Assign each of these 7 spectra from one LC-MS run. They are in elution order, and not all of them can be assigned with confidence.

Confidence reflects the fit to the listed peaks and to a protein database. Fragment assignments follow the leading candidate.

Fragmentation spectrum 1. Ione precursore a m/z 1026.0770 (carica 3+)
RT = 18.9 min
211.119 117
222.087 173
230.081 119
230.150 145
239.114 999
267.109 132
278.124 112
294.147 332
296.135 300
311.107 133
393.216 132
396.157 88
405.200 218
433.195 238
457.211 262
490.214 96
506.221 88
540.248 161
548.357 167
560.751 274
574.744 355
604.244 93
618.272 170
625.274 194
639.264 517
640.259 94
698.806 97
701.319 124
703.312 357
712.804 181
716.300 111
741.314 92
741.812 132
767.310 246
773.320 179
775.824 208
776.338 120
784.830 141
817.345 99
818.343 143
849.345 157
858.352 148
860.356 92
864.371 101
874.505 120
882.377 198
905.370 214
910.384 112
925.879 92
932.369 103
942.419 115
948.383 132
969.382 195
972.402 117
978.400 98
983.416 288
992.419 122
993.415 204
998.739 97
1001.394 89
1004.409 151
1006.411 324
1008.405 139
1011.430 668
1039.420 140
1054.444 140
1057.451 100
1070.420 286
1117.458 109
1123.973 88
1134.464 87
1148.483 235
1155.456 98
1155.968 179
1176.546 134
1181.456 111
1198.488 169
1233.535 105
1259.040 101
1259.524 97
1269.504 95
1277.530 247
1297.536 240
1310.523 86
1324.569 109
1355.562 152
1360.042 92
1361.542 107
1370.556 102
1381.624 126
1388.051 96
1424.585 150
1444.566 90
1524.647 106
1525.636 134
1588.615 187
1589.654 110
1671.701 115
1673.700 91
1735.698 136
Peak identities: y(4) (604.244), y(5) +Y (767.310), y(7) +SD (969.382), y(8) +T (1070.420), y(9) +Q (1198.488), y(10) +Y (1361.542), b(2) +TH (239.114), b(3) +G (296.135), b(4) +H (433.195), b(5) +G (490.214), b(6) +Q (618.272), b(8) +TY (882.377), b(9) +E (1011.430), b(9)++ (506.221), b(10) +H (1148.483), b(10)++ (574.744), b(11) +E (1277.530), b(11)++ (639.264), b(12) +F (1424.585), b(12)++ (712.804), b(13)++ +G (741.314), b(14)++ +S (784.830), b(15)++ +M[+15.9949] (858.352), b(18)++ +YQT (1054.444), b(20)++ +SD (1155.456), y(9)-NH3 (1181.456), y(14)-CH4SO (1735.698), b(3)-H2O (278.124), b(7)-H2O (701.319), b(8)-H2O (864.371), b(9)-H2O (993.415), b(11)-H2O (1259.524), b(14)-H2O++ (775.824), b(15)-H2O++ (849.345), a(2) (211.119), a(4) (405.200), EH internal (267.109), M[+15.9949]Y internal (311.107), b(13)++ iso1 (741.812)
Candidates, best first:
#1 THGHGQTYEHEFGSM[+15.9949]YQTSDYMYM[+31.9898]K, 50%
#2 THGHGQTYEHEFGSM[+15.9949]YQTSDYM[+31.9898]YMK, 40%
Protein: Larval serum protein 1 alpha chain (Lsp1alpha, P11995)
Protein's organism: Drosophila melanogaster
Observed mass: 3075.209 Da

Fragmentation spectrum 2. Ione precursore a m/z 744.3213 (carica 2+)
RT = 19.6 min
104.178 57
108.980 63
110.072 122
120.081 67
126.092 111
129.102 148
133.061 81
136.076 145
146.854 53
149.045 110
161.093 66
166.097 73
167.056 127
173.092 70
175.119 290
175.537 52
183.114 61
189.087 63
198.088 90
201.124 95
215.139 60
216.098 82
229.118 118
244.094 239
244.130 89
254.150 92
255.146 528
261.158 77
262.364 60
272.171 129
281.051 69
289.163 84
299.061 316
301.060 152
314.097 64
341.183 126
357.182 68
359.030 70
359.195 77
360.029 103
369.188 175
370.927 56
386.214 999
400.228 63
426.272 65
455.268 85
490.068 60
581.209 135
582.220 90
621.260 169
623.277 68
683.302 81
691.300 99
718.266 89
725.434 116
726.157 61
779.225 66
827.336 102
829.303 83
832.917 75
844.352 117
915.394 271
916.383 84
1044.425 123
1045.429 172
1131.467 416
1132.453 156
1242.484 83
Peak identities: y(1) +R (175.119), y(2) +N (289.163), y(3) +P (386.214), y(6) +C[+45.9877]GV (691.300), y(7) +H[+15.9949] (844.352), y(8) +A (915.394), y(9) +E (1044.425), y(10) +S (1131.467), b(2) +LD (229.118), b(3) +Q (357.182), y(3)-NH3 (369.188), y(7)-NH3 (827.336), y(11)-NH3 (1242.484), y(11)-H2O++ (621.260), a(2) (201.124), GVP internal (254.150), imm(H) (110.072)
Candidates, best first:
#1 LDQSEAH[+15.9949]C[+45.9877]GVPNR, 40%
Observed mass: 1486.628 Da

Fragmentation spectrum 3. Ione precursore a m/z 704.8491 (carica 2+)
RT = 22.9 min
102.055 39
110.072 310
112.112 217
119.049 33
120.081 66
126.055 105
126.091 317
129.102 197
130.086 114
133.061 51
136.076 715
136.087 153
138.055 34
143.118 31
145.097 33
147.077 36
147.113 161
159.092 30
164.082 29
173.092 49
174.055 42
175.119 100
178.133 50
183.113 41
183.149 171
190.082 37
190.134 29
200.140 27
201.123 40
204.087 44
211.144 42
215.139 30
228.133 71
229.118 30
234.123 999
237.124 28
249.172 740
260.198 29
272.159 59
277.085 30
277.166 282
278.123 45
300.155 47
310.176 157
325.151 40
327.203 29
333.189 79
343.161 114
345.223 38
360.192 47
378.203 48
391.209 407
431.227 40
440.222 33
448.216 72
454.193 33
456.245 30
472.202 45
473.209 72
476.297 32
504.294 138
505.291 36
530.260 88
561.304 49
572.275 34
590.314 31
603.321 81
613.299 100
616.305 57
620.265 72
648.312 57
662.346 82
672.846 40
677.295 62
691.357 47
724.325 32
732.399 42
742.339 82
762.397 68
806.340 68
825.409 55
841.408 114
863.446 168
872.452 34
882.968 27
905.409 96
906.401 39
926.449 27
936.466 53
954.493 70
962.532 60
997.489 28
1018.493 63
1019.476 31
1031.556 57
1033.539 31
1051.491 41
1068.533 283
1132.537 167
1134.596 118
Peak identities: y(1) +K (147.113), y(2) +Y (310.176), y(4) +GY (530.260), y(5) +M[+15.9949] (677.295), y(6) +E (806.340), y(7) +V (905.409), y(8) +I (1018.493), y(9) +N (1132.537), b(2) +[+26.0157]-IH (277.166), b(3) +N (391.209), b(4) +I (504.294), b(6) +VE (732.399), b(7)++ +M[+15.9949] (440.222), b(8) +G (936.466), y(1)-H2O (129.102), y(1)-NH3 (130.086), y(5)-CH4SO (613.299), y(6)-CH4SO (742.339), y(7)-CH4SO (841.408), y(8)-CH4SO (954.493), y(9)-CH4SO (1068.533), a(1) (112.112), a(2) (249.172), a(4) (476.297), NIV internal (327.203), NIVE internal (456.245), imm(E) (102.055), imm(H) (110.072), imm(Y) (136.076)
Candidates, best first:
#1 [+26.0157]-IHNIVEM[+15.9949]GYYK, 85%
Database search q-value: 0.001
Protein: Larval serum protein 1 beta chain (Lsp1beta, P11996)
Protein's organism: Drosophila melanogaster
Observed mass: 1407.684 Da
Stretches of unproven order: I1-H2

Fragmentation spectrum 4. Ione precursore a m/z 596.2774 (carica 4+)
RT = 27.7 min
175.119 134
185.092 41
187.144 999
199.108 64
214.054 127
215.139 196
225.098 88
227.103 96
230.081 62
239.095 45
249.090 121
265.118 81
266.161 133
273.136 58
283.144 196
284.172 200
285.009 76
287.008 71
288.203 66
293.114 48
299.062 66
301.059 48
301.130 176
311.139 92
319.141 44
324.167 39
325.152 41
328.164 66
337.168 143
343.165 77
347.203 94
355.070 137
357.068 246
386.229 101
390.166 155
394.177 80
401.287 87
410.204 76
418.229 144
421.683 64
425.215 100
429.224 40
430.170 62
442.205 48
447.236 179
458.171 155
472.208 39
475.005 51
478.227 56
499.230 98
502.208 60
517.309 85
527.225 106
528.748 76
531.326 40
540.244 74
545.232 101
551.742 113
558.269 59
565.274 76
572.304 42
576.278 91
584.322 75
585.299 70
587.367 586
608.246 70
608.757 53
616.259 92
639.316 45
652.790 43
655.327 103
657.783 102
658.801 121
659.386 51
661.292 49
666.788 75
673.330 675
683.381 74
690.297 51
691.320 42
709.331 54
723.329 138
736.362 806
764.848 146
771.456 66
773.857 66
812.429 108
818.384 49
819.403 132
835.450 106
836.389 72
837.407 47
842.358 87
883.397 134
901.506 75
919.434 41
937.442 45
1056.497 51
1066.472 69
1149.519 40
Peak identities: y(2) +HK (284.172), y(3) +Y (447.236), y(4) +E (576.278), y(5) +P (673.330), y(5)++ (337.168), y(6) +Y (836.389), y(7) +T (937.442), y(8) +E (1066.472), y(14)+++ (661.292), y(15)+++ +S (690.297), b(2) +TI (215.139), b(7) (919.434), b(8) +H (1056.497), b(8)++ (528.748), b(9)++ +L (585.299), b(10)++ +M[+15.9949] (658.801), b(11)++ +E (723.329), b(12)++ +T (773.857), y(2)-H2O (266.161), y(3)-H2O (429.224), y(4)-H2O (558.269), y(5)-H2O (655.327), y(5)-H2O++ (328.164), y(6)-H2O (818.384), y(9)-CH4SO (1149.519), b(12)-H2O++ (764.848), a(2) (187.144), VSH internal (324.167), YPE internal (390.166), EYH internal (430.170), HLM[+15.9949]E internal (527.225), W[+31.9898]HLM[+15.9949] internal (616.259)
Candidates, best first:
#1 TIVSHYW[+31.9898]HLM[+15.9949]ETYPEYHK, 80%
Observed mass: 2381.080 Da

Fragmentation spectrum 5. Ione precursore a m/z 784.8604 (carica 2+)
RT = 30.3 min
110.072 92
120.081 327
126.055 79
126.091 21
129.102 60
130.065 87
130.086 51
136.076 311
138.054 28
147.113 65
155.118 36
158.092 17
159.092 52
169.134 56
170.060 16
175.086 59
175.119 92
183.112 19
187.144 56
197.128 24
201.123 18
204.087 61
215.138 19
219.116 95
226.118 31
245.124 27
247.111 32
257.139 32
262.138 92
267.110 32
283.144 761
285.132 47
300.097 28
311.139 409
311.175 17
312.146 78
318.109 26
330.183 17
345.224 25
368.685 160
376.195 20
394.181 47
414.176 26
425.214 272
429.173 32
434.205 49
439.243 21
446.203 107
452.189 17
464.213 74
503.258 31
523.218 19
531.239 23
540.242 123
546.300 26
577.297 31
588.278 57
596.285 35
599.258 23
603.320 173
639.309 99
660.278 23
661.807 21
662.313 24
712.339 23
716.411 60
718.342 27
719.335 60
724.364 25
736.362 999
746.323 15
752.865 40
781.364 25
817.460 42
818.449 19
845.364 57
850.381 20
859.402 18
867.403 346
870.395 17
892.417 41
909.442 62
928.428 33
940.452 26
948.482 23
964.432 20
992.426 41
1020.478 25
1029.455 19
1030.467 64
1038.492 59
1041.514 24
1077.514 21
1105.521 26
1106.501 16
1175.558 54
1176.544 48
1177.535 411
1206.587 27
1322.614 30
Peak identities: y(1) +K (147.113), y(2) +D (262.138), y(3) +W[+15.9949] (464.213), y(4) +L (577.297), y(5) +F (724.364), y(7) +GQ (909.442), y(8) +E (1038.492), y(9) +H (1175.558), y(9)++ (588.278), y(10) +F (1322.614), y(10)++ (661.807), b(2) +M[+15.9949]V (247.111), b(3) +F (394.181), b(4) +H (531.239), b(5) +E (660.278), b(7) +GQ (845.364), b(8) +F (992.426), b(9) +L (1105.521), y(1)-H2O (129.102), y(1)-NH3 (130.086), y(3)-H2O (446.203), y(7)-NH3 (892.417), y(8)-H2O (1020.478), b(2)-CH4SO (183.112), b(3)-CH4SO (330.183), b(5)-CH4SO (596.285), b(7)-CH4SO (781.364), b(7)-H2O++ (414.176), b(8)-CH4SO (928.428), b(9)-CH4SO (1041.514), a(2) (219.116), a(8) (964.432), a(9) (1077.514), precursor-CH4SO++ (752.865), HEGQ internal (452.189), imm(H) (110.072), imm(F) (120.081), imm(W) (159.092), y(10)++ iso1 (662.313)
Candidates, best first:
#1 M[+15.9949]VFHEGQFLW[+15.9949]DK, 90%
Formula: C73H101N17O20S
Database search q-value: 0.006
Protein: Larval serum protein 1 alpha chain (Lsp1alpha, P11995)
Protein's organism: Drosophila melanogaster
Observed mass: 1567.706 Da
Stretches of unproven order: M1-V2, G6-Q7

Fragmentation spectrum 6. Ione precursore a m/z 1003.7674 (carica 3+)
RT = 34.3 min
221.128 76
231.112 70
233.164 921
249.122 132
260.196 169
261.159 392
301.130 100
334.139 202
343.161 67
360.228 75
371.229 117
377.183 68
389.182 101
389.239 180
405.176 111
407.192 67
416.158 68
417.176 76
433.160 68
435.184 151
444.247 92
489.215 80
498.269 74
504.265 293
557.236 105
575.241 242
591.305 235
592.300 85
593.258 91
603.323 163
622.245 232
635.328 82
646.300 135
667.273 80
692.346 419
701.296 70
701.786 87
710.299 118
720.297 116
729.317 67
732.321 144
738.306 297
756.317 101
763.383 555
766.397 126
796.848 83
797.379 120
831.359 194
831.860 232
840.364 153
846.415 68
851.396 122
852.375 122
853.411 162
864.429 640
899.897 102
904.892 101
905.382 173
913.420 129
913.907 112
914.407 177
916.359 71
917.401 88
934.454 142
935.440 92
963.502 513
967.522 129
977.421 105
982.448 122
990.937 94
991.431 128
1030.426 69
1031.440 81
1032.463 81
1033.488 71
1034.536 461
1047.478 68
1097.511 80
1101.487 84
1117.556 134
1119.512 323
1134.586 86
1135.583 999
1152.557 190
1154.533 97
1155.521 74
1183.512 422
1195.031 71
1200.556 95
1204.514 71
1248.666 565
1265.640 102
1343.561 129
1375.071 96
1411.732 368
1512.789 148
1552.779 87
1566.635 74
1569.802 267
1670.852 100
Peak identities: y(5) (622.245), y(7) +FM[+15.9949] (916.359), y(10) +PGL (1183.512), y(14)++ (831.359), y(24)++ (1375.071), b(2) +FI (261.159), b(3) +V (360.228), b(5) +NE (603.323), b(7) +GH (797.379), b(8) +H (934.454), b(9) +Y (1097.511), b(10) +G (1154.533), b(11)++ +H (646.300), b(13)++ +GD (732.321), b(14)++ +E (796.848), b(15)++ +S (840.364), b(16)++ +F (913.907), b(18)++ +PG (990.937), b(19)++ +L (1047.478), y(10)-CH4SO (1119.512), b(15)-NH3++ (831.860), b(16)-H2O++ (904.892), b(16)-NH3++ (905.382), a(2) (233.164), VNE internal (343.161), SFPG internal (389.182), HYD internal (416.158), b(16)++ iso1 (914.407), b(18)++ iso1 (991.431)
Candidates, best first:
#1 FIVNEGHHYGHGDESFPGLFM[+15.9949]HYDTS, 99%
Formula: C136H181N35O42S
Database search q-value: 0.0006
Protein: Larval serum protein 2 (Lsp2, Q24388)
Protein's organism: Drosophila melanogaster
Observed mass: 3008.280 Da
Cleavage: one end was not made by the enzyme
Stretches of unproven order: F1-I2, N4-E5, G6-H7, P17-G18, F20-M21, H22-S26

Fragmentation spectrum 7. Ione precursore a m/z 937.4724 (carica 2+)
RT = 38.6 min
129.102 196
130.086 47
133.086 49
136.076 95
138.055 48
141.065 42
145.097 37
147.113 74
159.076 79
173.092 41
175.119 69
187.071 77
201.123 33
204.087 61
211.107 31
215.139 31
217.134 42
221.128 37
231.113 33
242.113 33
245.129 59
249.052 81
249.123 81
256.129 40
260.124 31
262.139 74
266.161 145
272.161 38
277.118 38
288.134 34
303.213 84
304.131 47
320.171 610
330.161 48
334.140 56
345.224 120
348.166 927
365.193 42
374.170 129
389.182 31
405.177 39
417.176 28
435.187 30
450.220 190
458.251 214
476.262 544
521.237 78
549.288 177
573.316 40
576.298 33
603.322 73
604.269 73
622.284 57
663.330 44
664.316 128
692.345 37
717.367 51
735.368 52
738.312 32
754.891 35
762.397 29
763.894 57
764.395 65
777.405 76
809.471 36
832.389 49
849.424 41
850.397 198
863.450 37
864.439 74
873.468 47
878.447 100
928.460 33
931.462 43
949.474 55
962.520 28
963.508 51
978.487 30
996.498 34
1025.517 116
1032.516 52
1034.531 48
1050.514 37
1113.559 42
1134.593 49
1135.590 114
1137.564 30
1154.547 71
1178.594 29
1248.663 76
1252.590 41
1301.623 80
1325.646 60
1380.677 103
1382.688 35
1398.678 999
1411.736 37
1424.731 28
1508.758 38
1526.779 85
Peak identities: y(1) +K (147.113), y(2) +D (262.139), y(4) +TS (450.220), y(5) +V (549.288), y(6) +D (664.316), y(7) +L (777.405), y(8) +T (878.447), y(9) +F (1025.517), y(10) +E (1154.547), y(11) +F (1301.623), y(12) +P (1398.678), y(13) +K (1526.779), y(13)++ (763.894), b(2) +LN[-17.0265] (211.107), b(3) +H (348.166), b(4) +K (476.262), b(5) +P (573.316), b(7) +FE (849.424), b(8) +F (996.498), b(11) +TLD (1325.646), b(11)++ (663.330), b(12) +V (1424.731), y(1)-H2O (129.102), y(1)-NH3 (130.086), y(12)-H2O (1380.677), y(13)-H2O++ (754.891), b(3)-H2O (330.161), b(4)-H2O (458.251), b(7)-NH3 (832.389), b(8)-H2O (978.487), b(13)-NH3 (1508.758), a(3) (320.171), precursor-H2O++ (928.460), VT internal (201.123), TL internal (215.139), PF-CO internal (217.134), FT-CO internal (221.128), FT-H2O internal (231.113), PF internal (245.129), FT internal (249.123), HK internal (266.161), FE internal (277.118), PFE internal (374.170), PFEF internal (521.237), PFEFT internal (622.284), PFEFTL internal (735.368), y(13)++ iso1 (764.395)
Candidates, best first:
#1 LN[-17.0265]HKPFEFTLDVTSDK, 70%
Observed mass: 1872.930 Da

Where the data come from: The origin of the sample is Drosophila melanogaster. Sample details: material: larval hemolymph; genotype: fat body Mgat2-V5-TurboID (Golgi-targeted); treatment: wing disc ablation. The digest was prepared with trypsin. Fragmentation: HCD; instrument: Q Exactive.